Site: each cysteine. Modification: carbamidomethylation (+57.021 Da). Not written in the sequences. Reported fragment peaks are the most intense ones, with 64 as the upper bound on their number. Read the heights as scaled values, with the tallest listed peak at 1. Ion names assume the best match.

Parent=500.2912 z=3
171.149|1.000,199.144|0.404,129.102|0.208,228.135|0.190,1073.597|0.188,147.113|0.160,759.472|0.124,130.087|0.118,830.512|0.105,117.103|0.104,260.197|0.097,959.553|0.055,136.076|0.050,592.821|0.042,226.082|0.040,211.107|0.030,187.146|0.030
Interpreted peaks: 147.113 (y1) | 260.197 (y2) | 759.472 (y7) | 830.512 (y8) | 959.553 (y9) | 1073.597 (y10) | 199.144 (b2) | 129.102 (y1-H2O) | 130.087 (y1-NH3) | 592.821 (y11-NH3²⁺) | 171.149 (a2) | 228.135 (int VQ)
Top hit: VVVQNEAGTKNVIK
Match confidence: almost certain, 99%
Chemical formula: C65H115N19O21 | Monoisotopic mass: 1497.8515 Da | Matched intensity: 91% | Protein match: 30S ribosomal protein S19 (rpsS, A0ACD4B4A0) | Measured neutral mass: 1497.852 Da | Residues whose order the peaks leave open: V3-Q4, G8-V12

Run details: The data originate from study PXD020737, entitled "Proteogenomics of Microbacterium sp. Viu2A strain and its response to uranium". Sample from Microbacterium sp. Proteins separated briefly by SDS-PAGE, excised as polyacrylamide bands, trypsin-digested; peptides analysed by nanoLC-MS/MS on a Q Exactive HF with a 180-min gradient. The peptides result from digestion with trypsin. These spectra were measured on Q Exactive HF.